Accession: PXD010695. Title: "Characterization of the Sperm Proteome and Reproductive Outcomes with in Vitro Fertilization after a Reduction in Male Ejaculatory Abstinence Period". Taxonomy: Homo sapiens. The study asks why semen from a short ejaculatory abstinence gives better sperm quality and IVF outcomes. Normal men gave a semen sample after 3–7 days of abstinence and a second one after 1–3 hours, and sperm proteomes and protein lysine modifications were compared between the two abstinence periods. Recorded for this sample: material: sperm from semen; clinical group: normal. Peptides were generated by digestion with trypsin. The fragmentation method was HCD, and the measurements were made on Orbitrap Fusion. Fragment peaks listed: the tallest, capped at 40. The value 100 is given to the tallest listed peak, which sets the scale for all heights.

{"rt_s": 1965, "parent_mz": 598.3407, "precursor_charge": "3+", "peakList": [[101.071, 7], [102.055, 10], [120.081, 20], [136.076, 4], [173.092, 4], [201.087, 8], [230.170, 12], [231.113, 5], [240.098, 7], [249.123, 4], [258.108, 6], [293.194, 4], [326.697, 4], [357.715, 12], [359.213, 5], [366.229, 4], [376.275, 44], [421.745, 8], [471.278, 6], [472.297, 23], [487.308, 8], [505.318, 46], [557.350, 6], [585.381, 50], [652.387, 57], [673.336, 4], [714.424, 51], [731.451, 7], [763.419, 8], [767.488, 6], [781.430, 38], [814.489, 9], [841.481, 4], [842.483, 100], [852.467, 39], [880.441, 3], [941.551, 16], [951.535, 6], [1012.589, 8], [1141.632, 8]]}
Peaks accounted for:
m/z 376.275: y1+ +K[TMT6plex]
m/z 505.318: y2+ +E
m/z 652.387: y3+ +F
m/z 326.697: y3++
m/z 781.430: y4+ +E
m/z 852.467: y5+ +A
m/z 951.535: y6+ +V
m/z 359.213: b1+ +[TMT6plex]-E
m/z 472.297: b2+ +L
m/z 585.381: b3+ +L
m/z 714.424: b4+ +E
m/z 842.483: b5+ +Q
m/z 941.551: b6+ +V
m/z 1012.589: b7+ +A
m/z 1141.632: b8+ +E
m/z 487.308: y2-H2O+
m/z 763.419: y4-H2O+
m/z 814.489: a5+
m/z 173.092: int. AE-CO
m/z 201.087: int. AE
m/z 240.098: int. EQ-H2O
m/z 258.108: int. EQ
m/z 101.071: Q immonium
m/z 102.055: E immonium
m/z 120.081: F immonium
m/z 230.170: intact tag
Candidate: [TMT6plex]-ELLEQVAEFEK[TMT6plex] (confidence 0.99)
Mods: a TMT 6/10/11-plex tag on the N-terminus and a TMT 6/10/11-plex tag on K11; Calculated mass: 1792.0024 Da; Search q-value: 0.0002; Taxon: Homo sapiens; Order taken from the database: none